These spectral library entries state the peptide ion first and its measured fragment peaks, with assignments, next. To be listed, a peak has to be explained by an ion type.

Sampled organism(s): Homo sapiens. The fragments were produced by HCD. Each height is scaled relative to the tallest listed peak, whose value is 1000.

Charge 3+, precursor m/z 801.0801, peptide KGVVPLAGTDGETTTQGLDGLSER
101.071=273(imm. Q) 102.055=288(imm. E) 175.119=367(y1) 230.113=157(internal AGT) 244.129=127(y4-NH3^2) 285.191=149(b3) 304.161=116(y2) 356.267=115(a4) 384.261=794(b4) 391.193=301(y3)
561.299=626(y5) 654.840=122(b14-H2O^2) 665.437=119(b7) 676.326=409(y6) 789.403=286(y7) 846.432=1000(y8) 957.462=191(y9-NH3) 974.498=290(y9) 1075.537=279(y10) 1124.583=171(b12)
1125.596=221(b12 isotope)
Match confidence: very strong, 99%

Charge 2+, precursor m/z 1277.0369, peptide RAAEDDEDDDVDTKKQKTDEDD
543.250=577(b5) 658.280=612(b6) 722.282=288(y6) 787.326=106(b7) 850.347=82(y7) 902.349=443(b8) 916.396=68(b16^2) 978.438=252(y8) 980.447=226(b17^2) 1017.369=468(b9)
1030.981=62(b18^2) 1088.484=355(b19^2) 1106.535=84(y9) 1132.402=501(b10) 1153.006=182(b20^2) 1202.007=105(b21-NH3^2) 1207.576=433(y10) 1210.536=547(b21^2) 1268.047=762(precursor-H2O^2) 1268.529=1000(precursor-NH3^2)
1329.475=53(b12-NH3) 1346.502=574(b12) 1421.678=96(y12) 1519.666=54(y13-NH3) 1536.701=86(y13) 1575.636=96(b14) 1651.715=92(y14) 1703.736=63(b15)
Match confidence: very strong, 99%

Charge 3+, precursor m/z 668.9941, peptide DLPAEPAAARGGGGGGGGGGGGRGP
141.102=89(internal PA-CO) 169.097=177(internal PA) 201.124=133(a2) 229.119=31(b2) 298.140=212(internal PAE) 326.172=17(b3) 397.209=16(b4) 498.254=13(a5) 500.258=14(y6) 526.253=20(b5)
557.282=14(y7) 585.279=12(y16^2) 592.956=188(y23^3) 614.304=10(y8) 620.802=30(y17^2) 656.318=36(y18^2) 691.836=52(y19^2) 731.853=36(y20-NH3^2) 740.363=1000(y20^2) 795.880=18(y21-H2O^2)
804.884=214(y21^2) 840.402=201(y22^2) 888.929=250(y23^2) 1013.459=13(y15)
Match confidence: very strong, 99%

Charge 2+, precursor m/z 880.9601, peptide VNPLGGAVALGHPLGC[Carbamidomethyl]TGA
183.149=486(internal PL-CO) 211.144=300(internal PL) 214.118=513(b2) 248.124=77(y3) 268.165=168(internal PLG) 311.170=207(b3) 325.187=196(internal NPL) 382.210=41(internal NPLG) 424.254=92(b4) 464.250=93(b5-NH3)
495.294=224(internal PLGGAV) 521.270=77(b6-NH3) 592.311=136(b7-NH3) 609.332=185(b7) 675.312=842(y7) 708.407=90(b8) 774.403=556(y17^2) 812.371=149(y8) 869.395=434(y9) 982.474=362(y10)
1053.513=699(y11) 1152.580=371(y12) 1223.613=187(y13) 1280.651=229(y14) 1337.663=1000(y15) 1547.798=204(y17)
Match confidence: very strong, 99%